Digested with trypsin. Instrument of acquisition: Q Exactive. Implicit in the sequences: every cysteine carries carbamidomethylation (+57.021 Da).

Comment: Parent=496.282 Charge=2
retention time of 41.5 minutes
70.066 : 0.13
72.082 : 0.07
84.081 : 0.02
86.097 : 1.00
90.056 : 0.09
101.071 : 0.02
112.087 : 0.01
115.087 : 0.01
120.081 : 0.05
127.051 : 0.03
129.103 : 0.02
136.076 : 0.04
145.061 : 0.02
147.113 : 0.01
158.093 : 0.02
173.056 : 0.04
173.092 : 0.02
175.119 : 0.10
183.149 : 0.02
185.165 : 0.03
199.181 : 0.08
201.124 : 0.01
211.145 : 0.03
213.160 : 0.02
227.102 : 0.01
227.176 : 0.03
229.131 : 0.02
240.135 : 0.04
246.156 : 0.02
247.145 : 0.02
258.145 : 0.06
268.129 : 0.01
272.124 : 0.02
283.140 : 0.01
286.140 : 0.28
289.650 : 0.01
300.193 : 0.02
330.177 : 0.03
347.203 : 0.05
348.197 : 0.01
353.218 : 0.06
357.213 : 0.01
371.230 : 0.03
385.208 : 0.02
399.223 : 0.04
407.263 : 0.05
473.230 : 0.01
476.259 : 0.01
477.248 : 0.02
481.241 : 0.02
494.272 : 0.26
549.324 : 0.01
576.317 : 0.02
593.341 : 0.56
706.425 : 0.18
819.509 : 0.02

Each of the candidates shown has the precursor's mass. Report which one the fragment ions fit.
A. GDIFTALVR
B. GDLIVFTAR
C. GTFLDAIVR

B. Counting the matched b and y ions gives 5 for A, 10 for B and 1 for C.

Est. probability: 99%
Fragment assignments: immonium L/I (86.097), y5+ (593.341), b3+ (286.140), y4+ (494.272), y6+ (706.425), y1+ (175.119), internal-LI-CO (199.181), immonium V (72.082), a3+ (258.145), y3+ (347.203), immonium F (120.081), b2+ (173.056), b4+ (399.223), internal-LI (227.176), internal-IV-CO (185.165), y3-NH3+ (330.177), a4+ (371.230), y2+ (246.156), y7+ (819.509), y2-NH3+ (229.131), a2+ (145.061), internal-IV (213.160), y4-NH3+ (477.248), y1-NH3+ (158.093), internal-VF (247.145), internal-TA (173.092), y5-NH3+ (576.317), immonium R-NH3 (112.087), b3-H2O+ (268.129), y4-H2O+ (476.259)